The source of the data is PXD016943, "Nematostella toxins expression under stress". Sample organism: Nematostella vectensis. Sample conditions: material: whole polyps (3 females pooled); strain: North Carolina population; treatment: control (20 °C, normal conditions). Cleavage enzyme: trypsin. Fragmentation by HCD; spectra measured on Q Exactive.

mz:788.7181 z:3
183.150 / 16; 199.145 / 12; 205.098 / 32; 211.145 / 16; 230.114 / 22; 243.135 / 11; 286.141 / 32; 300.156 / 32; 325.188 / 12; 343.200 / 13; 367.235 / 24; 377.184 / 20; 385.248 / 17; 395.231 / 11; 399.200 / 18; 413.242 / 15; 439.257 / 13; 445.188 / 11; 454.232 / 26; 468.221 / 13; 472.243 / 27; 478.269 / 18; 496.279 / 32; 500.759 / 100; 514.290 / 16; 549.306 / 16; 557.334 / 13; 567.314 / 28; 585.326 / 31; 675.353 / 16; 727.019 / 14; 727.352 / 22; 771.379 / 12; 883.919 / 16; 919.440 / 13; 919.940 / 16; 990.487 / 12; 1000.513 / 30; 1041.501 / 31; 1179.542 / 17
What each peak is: 286.141 (int. DAV), 500.759 (y9^2), 727.019 (y19^3), 727.352 (y19^3 iso1), 883.919 (y15^2), 919.440 (y16^2), 919.940 (y16^2 iso1), 1000.513 (y9), 1041.501 (y18^2)
Best candidate: GAGPPFAFVEFEDPRDAEDAVK
Probability correct: 0.60
Also possible: n/a